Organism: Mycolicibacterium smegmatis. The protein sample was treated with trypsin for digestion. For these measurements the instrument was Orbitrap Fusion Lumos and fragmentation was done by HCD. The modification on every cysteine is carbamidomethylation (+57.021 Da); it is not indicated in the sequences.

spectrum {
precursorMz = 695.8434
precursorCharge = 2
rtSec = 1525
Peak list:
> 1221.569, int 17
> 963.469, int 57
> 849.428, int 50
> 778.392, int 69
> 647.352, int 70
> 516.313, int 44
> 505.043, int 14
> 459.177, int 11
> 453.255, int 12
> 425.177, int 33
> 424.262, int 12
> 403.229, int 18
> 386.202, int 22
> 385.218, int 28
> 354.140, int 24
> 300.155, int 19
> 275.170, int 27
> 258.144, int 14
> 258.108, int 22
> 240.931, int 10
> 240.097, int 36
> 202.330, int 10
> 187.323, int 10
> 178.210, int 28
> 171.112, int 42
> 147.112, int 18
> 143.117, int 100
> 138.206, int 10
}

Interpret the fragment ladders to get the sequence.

Precursor m/z 695.8434, charge 2+, neutral mass 1389.672 Da.

The y series goes from the C-terminus, and its starting value is water plus a proton (19.018):
y1 147.112: +128.094 = K
y2 275.170: +128.058 = Q
y3 403.229: +128.059 = Q
y4 516.313: +113.084 = L/I
y5 647.352: +131.039 = M
y6 778.392: +131.040 = M
y7 849.428: +71.036 = A
y8 963.469: +114.041 = N
Final y -> MH+: 427.21 = an open gap

b series, read from the N-terminus, starting from a proton (1.007):
b2 171.112: +170.105 = a gap (could be A + V, or G + L/I, in either order)
b3 300.155: +129.043 = E

The complement of y 963.469 lies 128.06 from b 300.155: Q

From these steps alone: {170.105}EQNAMMLQQK. L is written for L/I.

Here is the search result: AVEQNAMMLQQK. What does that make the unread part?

170.105 = AV (calculated 170.106)
Calculated mass 1389.674 Da; observed 1389.672 Da.

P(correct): 99%
Peak assignments:
143.117 → a(2)
147.112 → y(1)
171.112 → b(2)
240.097 → int. EQ-H2O
258.108 → int. EQ
258.144 → y(2)-NH3
275.170 → y(2)
300.155 → b(3)
385.218 → y(3)-H2O
386.202 → y(3)-NH3
403.229 → y(3)
516.313 → y(4)
647.352 → y(5)
778.392 → y(6)
849.428 → y(7)
963.469 → y(8)